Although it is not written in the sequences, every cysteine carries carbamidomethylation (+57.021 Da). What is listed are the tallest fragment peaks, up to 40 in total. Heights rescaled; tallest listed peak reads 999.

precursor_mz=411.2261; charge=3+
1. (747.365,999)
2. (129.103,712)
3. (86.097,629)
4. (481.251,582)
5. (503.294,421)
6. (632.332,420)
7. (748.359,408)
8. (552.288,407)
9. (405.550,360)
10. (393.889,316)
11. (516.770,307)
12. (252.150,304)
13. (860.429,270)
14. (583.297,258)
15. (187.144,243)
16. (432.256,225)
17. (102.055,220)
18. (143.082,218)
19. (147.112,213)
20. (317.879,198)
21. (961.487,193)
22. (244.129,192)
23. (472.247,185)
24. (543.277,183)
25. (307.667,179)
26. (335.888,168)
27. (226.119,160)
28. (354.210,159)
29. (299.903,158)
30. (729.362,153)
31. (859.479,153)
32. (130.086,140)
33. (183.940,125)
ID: KAATLDEAREK (confidence 99%)
Elemental formula: C51H90N16O19
Calculated monoisotopic mass: 1230.6568 Da
Precursor mass error: -0.3 ppm
Explained intensity: 79%
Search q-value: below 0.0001
From protein: Pyrimidine-nucleoside phosphorylase (BATR1942_17740, A0ABM5M2R0)
Fragment ions: 147.112 -> y1, 432.256 -> y3, 503.294 -> y4, 252.150 -> y4++, 632.332 -> y5, 747.365 -> y6, 961.487 -> y8, 481.251 -> y8++, 516.770 -> y9++, 552.288 -> y10++, 543.277 -> b10++, 129.103 -> y1-H2O, 130.086 -> y1-NH3, 307.667 -> y5-H2O++, 729.362 -> y6-H2O, 472.247 -> y8-H2O++, 354.210 -> b4-H2O, 583.297 -> b6-NH3, 405.550 -> prec-NH3+++, 143.082 -> int. AA, 226.119 -> int. AAT-H2O, 244.129 -> int. AAT, 86.097 -> L/I immonium, 102.055 -> E immonium

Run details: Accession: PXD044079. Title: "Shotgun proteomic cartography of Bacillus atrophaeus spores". The sample analysed here came from Bacillus atrophaeus ATCC 9372. Experimental condition: strain: ATCC 9372; material: spores; extract: SDS-PAGE single band, trypsin digest. Proteins were digested with trypsin. The experiment used Q Exactive HF as its mass spectrometer.